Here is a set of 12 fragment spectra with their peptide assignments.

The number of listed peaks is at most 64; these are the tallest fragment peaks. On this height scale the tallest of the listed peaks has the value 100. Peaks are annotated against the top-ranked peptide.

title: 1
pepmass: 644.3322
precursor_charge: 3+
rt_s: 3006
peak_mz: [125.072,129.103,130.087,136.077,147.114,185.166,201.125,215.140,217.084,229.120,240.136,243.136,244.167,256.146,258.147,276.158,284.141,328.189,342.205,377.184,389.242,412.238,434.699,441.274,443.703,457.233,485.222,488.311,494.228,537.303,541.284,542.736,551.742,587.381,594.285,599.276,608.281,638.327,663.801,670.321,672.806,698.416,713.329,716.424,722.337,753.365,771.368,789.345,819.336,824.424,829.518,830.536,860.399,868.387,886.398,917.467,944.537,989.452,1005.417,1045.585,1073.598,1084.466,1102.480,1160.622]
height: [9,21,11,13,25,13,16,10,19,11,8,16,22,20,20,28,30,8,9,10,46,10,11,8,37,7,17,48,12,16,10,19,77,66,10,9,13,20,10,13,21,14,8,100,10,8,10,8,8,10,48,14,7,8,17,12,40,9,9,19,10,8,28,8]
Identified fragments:
147.114  y1
276.158  y2
389.242  y3
488.311  y4
587.381  y5
716.424  y6
944.537  y8
1045.585  y9
1160.622  y10
824.424  y14^2
917.467  y15^2
284.141  b2
412.238  b3
541.284  b4
670.321  b5
771.368  b6
886.398  b7
443.703  b7^2
494.228  b8^2
1102.480  b9
551.742  b9^2
608.281  b10^2
672.806  b11^2
722.337  b12^2
129.103  y1-H2O
130.087  y1-NH3
258.147  y2-H2O
698.416  y6-H2O
753.365  b6-H2O
377.184  b6-H2O^2
868.387  b7-H2O
434.699  b7-H2O^2
485.222  b8-H2O^2
1084.466  b9-H2O
542.736  b9-H2O^2
599.276  b10-H2O^2
663.801  b11-H2O^2
713.329  b12-H2O^2
256.146  a2
638.327  parent-H2O^3
201.125  int DL-CO
215.140  int LE-CO
217.084  int TD
229.120  int DL
243.136  int LE
328.189  int EVV
342.205  int LEV
441.274  int LEVV
457.233  int DLEV
Rank 1: PWKEETDTDLEVVLEK
Confidence in the match: very strong
Elemental formula: C86H135N19O31
Calculated mass: 1929.9571 Da
Source protein: Lysine-rich nucleolar protein 1 (KNOP1, Q1ED39)

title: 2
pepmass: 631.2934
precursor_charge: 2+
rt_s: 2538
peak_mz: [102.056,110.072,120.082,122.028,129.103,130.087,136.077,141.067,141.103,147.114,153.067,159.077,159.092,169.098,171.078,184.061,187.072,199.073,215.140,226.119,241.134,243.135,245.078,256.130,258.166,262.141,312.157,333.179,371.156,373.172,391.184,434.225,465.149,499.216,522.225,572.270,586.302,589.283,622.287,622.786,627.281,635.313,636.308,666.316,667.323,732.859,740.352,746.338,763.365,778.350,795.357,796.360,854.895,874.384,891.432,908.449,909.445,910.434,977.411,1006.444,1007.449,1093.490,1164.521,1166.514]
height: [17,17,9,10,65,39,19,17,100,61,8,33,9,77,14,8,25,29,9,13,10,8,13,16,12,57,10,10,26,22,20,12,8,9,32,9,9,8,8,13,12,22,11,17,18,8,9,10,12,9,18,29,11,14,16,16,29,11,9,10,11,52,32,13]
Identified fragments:
147.114  y1
262.141  y2
391.184  y3
522.225  y4
635.313  y5
763.365  y6
891.432  y7
1006.444  y8
1093.490  y9
1164.521  y10
169.098  b2
256.130  b3
371.156  b4
499.216  b5
627.281  b6
740.352  b7
129.103  y1-H2O
130.087  y1-NH3
373.172  y3-H2O
746.338  y6-NH3
141.103  a2
622.287  parent-H2O^2
622.786  parent-NH3^2
141.067  int AS-H2O
159.077  int AS
245.078  int ED
102.056  E immonium
1007.449  y8 M+1
Rank 1: PASDQQLMEDK
Confidence in the match: very strong
Elemental formula: C51H84N14O21S
Calculated mass: 1260.5656 Da
Source protein: All-trans-retinol dehydrogenase [NAD(+)] ADH4 (ADH4, P08319)

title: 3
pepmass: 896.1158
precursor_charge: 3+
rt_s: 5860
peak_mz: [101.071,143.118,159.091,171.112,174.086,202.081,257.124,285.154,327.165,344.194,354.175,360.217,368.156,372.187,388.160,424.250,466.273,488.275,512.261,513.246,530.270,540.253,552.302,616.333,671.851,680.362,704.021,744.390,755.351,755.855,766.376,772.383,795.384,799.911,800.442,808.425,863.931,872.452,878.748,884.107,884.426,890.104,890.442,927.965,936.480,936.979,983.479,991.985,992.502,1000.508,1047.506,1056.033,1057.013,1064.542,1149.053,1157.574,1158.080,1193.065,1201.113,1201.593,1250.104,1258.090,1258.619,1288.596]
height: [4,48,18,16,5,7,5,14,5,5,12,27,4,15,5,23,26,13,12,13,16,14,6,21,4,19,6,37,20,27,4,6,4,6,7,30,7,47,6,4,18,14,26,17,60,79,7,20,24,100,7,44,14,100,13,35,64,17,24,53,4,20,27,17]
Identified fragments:
488.275  y8^2
552.302  y9^2
616.333  y10^2
680.362  y11^2
744.390  y12^2
808.425  y13^2
872.452  y14^2
936.480  y15^2
1000.508  y16^2
1064.542  y17^2
1157.574  y18^2
171.112  b2
285.154  b3
372.187  b4
257.124  y2-H2O
671.851  y11-NH3^2
799.911  y13-NH3^2
863.931  y14-NH3^2
927.965  y15-NH3^2
991.985  y16-NH3^2
1056.033  y17-NH3^2
1149.053  y18-NH3^2
354.175  b4-H2O
540.253  b5-H2O
143.118  a2
344.194  a4
890.104  parent-NH3^3
174.086  int NS-CO
202.081  int NS
388.160  int NSW
101.071  Q immonium
159.091  W immonium
890.442  parent-NH3^3 M+1
936.979  y15^2 M+1
1158.080  y18^2 M+1
Rank 1: GLNSWQQQQQQQQQPRPPPRQQ isolated at M+1
Confidence in the match: strong
Elemental formula: C113H177N41O36
Calculated mass: 2684.3280 Da
Source protein: Tensin-1 (TNS1, Q9HBL0)

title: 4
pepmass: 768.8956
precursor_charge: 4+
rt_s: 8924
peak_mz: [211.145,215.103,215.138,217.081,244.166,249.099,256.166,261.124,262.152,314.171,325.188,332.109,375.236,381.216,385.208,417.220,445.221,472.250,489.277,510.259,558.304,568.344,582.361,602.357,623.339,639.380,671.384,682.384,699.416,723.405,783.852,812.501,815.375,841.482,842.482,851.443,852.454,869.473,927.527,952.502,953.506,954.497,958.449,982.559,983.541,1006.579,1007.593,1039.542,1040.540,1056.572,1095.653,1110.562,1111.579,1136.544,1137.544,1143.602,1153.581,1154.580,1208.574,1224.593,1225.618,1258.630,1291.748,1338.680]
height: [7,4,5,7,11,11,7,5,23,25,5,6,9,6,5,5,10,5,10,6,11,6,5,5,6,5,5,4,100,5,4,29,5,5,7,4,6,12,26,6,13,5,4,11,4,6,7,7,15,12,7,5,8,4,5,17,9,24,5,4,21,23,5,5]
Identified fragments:
262.152  y2
375.236  y3
489.277  y4
699.416  y6
812.501  y7
927.527  y8
1056.572  y9
1143.602  y10
1258.630  y11
472.250  y4-NH3
682.384  y6-NH3
1039.542  y9-NH3
211.145  int IP
215.103  int VD
217.081  int SE
256.166  int GVV
314.171  int VVD
325.188  int PLN
332.109  int DSE
Rank 1: (ac)-EELIPEYLNFIRGVVDSEDLPLNISR
Confidence in the match: strong
Elemental formula: C138H218N34O45
Calculated mass: 3071.5815 Da
Source protein: Heat shock protein HSP 90-alpha (HSP90AA1, P07900)

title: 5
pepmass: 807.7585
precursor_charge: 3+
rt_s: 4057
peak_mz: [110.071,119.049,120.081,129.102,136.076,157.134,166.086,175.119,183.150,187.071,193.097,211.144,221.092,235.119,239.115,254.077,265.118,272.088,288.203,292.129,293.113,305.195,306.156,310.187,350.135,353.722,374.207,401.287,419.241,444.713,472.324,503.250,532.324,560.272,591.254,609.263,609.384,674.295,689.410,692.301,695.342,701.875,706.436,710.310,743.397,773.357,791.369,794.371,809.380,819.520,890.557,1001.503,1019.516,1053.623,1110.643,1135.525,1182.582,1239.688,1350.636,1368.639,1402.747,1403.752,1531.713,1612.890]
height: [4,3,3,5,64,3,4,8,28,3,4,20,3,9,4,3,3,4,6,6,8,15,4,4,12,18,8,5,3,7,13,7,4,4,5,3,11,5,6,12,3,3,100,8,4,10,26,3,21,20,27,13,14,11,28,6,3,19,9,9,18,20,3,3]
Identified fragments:
175.119  y1
288.203  y2
401.287  y3
472.324  y4
609.384  y5
305.195  y5^2
706.436  y6
353.722  y6^2
819.520  y7
890.557  y8
1053.623  y9
1110.643  y10
1239.688  y11
1402.747  y12
701.875  y12^2
1612.890  y14
272.088  b3
609.263  b6
710.310  b7
809.380  b8
1019.516  b10
1182.582  b11
1368.639  b13
1531.713  b14
689.410  y6-NH3
254.077  b3-H2O
591.254  b6-H2O
692.301  b7-H2O
791.369  b8-H2O
444.713  b9-H2O^2
1001.503  b10-H2O
1350.636  b13-H2O
187.071  a2
183.150  int PI-CO
193.097  int GY-CO
211.144  int PI
221.092  int GY
235.119  int PH
239.115  int TH
265.118  int YE-CO
292.129  int GYA
293.113  int YE
306.156  int PHA
350.135  int YEG
374.207  int PIY
419.241  int ALPH
503.250  int PIYE
532.324  int PHAIL
560.272  int PIYEG
110.071  H immonium
136.076  Y immonium
1403.752  y12 M+1
Rank 1: (ac)-GDGVTHTVPIYEGYALPHAILR
Confidence in the match: very strong
Elemental formula: C111H169N29O32
Calculated mass: 2420.2488 Da

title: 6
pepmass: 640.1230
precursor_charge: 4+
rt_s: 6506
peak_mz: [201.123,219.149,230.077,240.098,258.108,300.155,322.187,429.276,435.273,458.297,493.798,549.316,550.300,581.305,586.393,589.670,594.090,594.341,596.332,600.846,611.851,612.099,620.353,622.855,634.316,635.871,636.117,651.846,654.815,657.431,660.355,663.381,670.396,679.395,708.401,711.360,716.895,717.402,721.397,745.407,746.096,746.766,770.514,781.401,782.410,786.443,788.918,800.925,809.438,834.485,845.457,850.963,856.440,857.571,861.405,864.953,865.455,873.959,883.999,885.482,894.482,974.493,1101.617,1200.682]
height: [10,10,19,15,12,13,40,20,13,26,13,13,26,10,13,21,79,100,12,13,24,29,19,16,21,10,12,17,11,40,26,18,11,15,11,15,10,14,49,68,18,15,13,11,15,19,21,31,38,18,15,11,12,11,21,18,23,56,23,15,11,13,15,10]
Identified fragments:
458.297  y4
586.393  y5
657.431  y6
770.514  y7
429.276  y8^2
493.798  y9^2
1101.617  y10
1200.682  y11
600.846  y11^2
883.999  y16^2
589.670  y16^3
708.401  y19^3
746.096  y20^3
594.090  y21^4
611.851  y22^4
322.187  b3
435.273  b4
550.300  b5
663.381  b6
622.855  b11^2
679.395  b12^2
786.443  b14^2
850.963  b15^2
894.482  b16^2
670.396  b12-H2O^2
885.482  b16-H2O^2
635.871  parent-NH3^4
594.341  y21^4 M+1
612.099  y22^4 M+1
636.117  parent-NH3^4 M+1
Rank 1: IAHLDLKPENILVDESLAKPTIK
Confidence in the match: very strong
Elemental formula: C116H197N29O35
Calculated mass: 2556.4527 Da
Source protein: Triple functional domain protein (TRIO, O75962)
Further peaks fit a co-eluting peptide: GLEQGIQDNKITANLFR [z=3] - b3 300.155, y4 549.316, y5 620.353, y6 721.397, y7 834.485

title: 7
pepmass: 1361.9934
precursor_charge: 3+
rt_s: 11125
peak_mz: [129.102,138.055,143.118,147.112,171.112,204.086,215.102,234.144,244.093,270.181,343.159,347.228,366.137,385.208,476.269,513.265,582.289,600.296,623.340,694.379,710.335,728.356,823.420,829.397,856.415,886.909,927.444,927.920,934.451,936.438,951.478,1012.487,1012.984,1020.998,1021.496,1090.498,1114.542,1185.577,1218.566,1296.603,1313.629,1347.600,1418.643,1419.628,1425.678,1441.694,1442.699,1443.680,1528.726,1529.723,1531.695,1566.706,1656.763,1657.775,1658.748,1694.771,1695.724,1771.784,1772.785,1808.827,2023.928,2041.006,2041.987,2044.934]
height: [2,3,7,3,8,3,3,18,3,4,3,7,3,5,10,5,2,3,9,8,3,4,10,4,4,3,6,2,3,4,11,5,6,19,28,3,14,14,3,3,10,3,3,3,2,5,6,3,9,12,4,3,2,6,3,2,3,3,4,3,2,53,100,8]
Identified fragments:
147.112  y1
234.144  y2
347.228  y3
476.269  y4
623.340  y5
694.379  y6
823.420  y7
951.478  y8
1114.542  y9
1185.577  y10
1313.629  y11
1441.694  y12
1528.726  y13
1020.998  y18^2
129.102  y1-H2O
934.451  y8-NH3
1296.603  y11-NH3
1012.487  y18-NH3^2
143.118  int VA-CO
171.112  int VA
215.102  int VD
244.093  int DQ
270.181  int GIV
343.159  int VDQ
385.208  int GIVD
1012.984  y18-NH3^2 M+1
1021.496  y18^2 M+1
1442.699  y12 M+1
1529.723  y13 M+1
Rank 1: KGDYYRYLAEVAAGDDKKGIVDQSQQAYQEAFEISK
Confidence in the match: strong
Elemental formula: C181H275N47O61
Calculated mass: 4082.9862 Da
Source protein: 14-3-3 protein zeta/delta (YWHAZ, P63104)

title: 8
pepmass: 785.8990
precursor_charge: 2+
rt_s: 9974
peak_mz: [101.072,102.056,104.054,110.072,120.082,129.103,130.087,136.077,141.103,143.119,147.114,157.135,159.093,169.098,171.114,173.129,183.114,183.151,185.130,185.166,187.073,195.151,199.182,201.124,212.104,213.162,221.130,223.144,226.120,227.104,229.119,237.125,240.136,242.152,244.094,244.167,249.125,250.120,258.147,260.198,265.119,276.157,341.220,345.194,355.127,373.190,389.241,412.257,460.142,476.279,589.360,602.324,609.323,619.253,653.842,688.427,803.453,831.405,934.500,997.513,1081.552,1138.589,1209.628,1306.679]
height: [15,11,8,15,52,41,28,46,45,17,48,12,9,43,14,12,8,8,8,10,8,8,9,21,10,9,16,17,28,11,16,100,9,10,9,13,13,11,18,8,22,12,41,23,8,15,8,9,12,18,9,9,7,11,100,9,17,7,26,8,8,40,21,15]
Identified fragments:
147.114  y1
276.157  y2
389.241  y3
476.279  y4
589.360  y5
688.427  y6
803.453  y7
934.500  y8
1138.589  y10
1209.628  y11
1306.679  y12
653.842  y12^2
265.119  b2
129.103  y1-H2O
130.087  y1-NH3
258.147  y2-H2O
237.125  a2
141.103  int PA-CO
169.098  int PA
173.129  int IS-CO
183.114  int IS-H2O
185.166  int VI-CO
201.124  int IS
213.162  int VI
226.120  int PAG
373.190  int PAGF
102.056  E immonium
104.054  M immonium
120.082  F immonium
136.077  Y immonium
Rank 1: TYPAGFMDVISIEK
Confidence in the match: very strong
Elemental formula: C72H111N15O22S
Calculated mass: 1569.7749 Da
Source protein: Small ribosomal subunit protein eS4, Y isoform 1 (RPS4Y1, P22090)

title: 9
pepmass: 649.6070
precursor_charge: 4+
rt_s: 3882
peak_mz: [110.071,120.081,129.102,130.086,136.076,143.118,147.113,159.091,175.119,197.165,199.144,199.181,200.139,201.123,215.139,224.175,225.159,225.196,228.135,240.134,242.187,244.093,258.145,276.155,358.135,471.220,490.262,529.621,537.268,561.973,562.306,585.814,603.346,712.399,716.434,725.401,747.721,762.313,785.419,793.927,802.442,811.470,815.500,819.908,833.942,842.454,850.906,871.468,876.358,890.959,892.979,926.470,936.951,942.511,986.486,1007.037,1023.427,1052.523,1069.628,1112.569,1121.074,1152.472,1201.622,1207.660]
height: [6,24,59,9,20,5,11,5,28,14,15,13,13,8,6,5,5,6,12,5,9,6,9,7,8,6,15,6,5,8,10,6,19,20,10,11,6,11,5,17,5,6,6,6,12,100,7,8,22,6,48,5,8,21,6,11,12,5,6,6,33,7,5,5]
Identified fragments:
175.119  y1
490.262  y4
603.346  y5
716.434  y6
815.500  y7
725.401  y12^2
793.927  y13^2
529.621  y13^3
842.454  y14^2
561.973  y14^3
892.979  y15^2
942.511  y16^2
1007.037  y17^2
1121.074  y20^2
747.721  y20^3
785.419  y21^3
242.187  b2
712.399  b7
811.470  b8
890.959  b16^2
833.942  y14-NH3^2
1112.569  y20-NH3^2
224.175  b2-H2O
225.159  b2-NH3
201.123  int VT
228.135  int IGG
244.093  int NE
358.135  int GGNE
110.071  H immonium
136.076  Y immonium
562.306  y14^3 M+1
Rank 1: KIIGGNEVTPHSRPYMVLLSLDR
Confidence in the match: very strong
Elemental formula: C115H191N33O33S
Calculated mass: 2594.4003 Da
Source protein: Granzyme A (GZMA, P12544)

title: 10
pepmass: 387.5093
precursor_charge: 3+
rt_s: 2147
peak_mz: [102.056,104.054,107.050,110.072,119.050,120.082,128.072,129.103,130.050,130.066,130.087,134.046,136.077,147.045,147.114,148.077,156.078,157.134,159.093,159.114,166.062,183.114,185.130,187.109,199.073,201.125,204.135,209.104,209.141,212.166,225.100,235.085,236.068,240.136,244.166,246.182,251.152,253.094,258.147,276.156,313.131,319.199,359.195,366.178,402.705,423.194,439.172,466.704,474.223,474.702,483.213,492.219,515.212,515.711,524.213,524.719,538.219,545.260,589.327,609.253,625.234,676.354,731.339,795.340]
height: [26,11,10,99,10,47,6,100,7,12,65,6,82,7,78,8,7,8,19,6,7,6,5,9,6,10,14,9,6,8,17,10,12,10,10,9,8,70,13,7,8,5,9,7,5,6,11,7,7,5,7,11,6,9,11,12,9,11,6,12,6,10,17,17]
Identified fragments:
147.114  y1
276.156  y2
423.194  y3
538.219  y4
609.253  y5
795.340  y6
466.704  y7^2
524.213  y8^2
366.178  b3
129.103  y1-H2O
130.087  y1-NH3
258.147  y2-H2O
130.066  y2-NH3^2
359.195  y3-CH4SO
474.223  y4-CH4SO
545.260  y5-CH4SO
731.339  y6-CH4SO
492.219  y8-CH4SO^2
515.212  y8-H2O^2
201.125  a2
439.172  int DHW
102.056  E immonium
104.054  M immonium
110.072  H immonium
159.093  W immonium
524.719  y8^2 M+1
Rank 1: LDHWADM(ox)EK
Confidence in the match: very strong
Elemental formula: C50H73N13O17S
Calculated mass: 1159.4968 Da

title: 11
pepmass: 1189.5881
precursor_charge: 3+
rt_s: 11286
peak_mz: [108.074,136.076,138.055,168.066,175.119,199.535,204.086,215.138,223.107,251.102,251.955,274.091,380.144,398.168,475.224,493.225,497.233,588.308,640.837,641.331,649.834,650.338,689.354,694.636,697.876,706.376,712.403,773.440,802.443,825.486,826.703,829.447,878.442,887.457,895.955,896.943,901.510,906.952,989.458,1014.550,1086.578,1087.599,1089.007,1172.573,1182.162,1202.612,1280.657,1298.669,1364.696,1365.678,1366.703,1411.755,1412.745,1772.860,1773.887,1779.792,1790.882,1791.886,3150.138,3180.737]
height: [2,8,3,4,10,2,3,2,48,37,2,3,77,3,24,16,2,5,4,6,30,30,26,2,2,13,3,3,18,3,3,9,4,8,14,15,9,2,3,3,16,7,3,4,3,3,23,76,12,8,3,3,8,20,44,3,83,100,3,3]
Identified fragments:
175.119  y1
475.224  y4
588.308  y5
689.354  y6
802.443  y7
901.510  y8
1086.578  y10
1298.669  y12
649.834  y12^2
1411.755  y13
706.376  y13^2
1790.882  y16
895.955  y16^2
1280.657  y12-H2O
640.837  y12-H2O^2
641.331  y12-NH3^2
697.876  y13-NH3^2
1772.860  y16-H2O
1773.887  y16-NH3
215.138  int IT
223.107  int SY-CO
251.102  int SY
380.144  int SYE
398.168  int PDGQ
493.225  int SYEL
497.233  int PDGQV
136.076  Y immonium
650.338  y12^2 M+1
1791.886  y16 M+1
Rank 1: FEQEMVRAAASSSPERSYELPDGQVITIGNER
Confidence in the match: strong
Elemental formula: C151H240N44O54S
Calculated mass: 3565.7107 Da
Source protein: Beta-actin-like protein 2 (ACTBL2, Q562R1)

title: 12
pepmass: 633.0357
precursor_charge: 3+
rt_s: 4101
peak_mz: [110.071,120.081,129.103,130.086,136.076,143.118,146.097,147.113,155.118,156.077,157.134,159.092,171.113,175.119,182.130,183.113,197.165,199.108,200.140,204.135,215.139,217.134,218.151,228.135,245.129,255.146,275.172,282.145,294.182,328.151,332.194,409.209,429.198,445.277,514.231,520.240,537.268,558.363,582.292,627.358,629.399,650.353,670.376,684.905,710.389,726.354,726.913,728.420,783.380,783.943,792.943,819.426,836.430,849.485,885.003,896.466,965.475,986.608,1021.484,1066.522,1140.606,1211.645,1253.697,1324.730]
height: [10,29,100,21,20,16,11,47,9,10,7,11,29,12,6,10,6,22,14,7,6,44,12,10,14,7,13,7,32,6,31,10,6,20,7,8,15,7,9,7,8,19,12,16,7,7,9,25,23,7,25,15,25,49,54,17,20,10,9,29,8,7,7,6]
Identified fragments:
147.113  y1
218.151  y2
275.172  y3
332.194  y4
445.277  y5
558.363  y6
629.399  y7
986.608  y10
684.905  y13^2
728.420  y14^2
792.943  y15^2
849.485  y16^2
885.003  y17^2
200.140  b2
670.376  b12^2
726.913  b13^2
129.103  y1-H2O
130.086  y1-NH3
783.943  y15-H2O^2
182.130  b2-H2O
183.113  b2-NH3
627.358  parent-NH3^3
228.135  int LGG
120.081  F immonium
Rank 1: KALESPERPFLAILGGAK
Confidence in the match: very strong
Elemental formula: C87H145N23O24
Calculated mass: 1896.0833 Da
Source protein: Phosphoglycerate kinase 1 (PGK1, P00558)

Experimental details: Sample from Homo sapiens. Precursor fragmentation: HCD.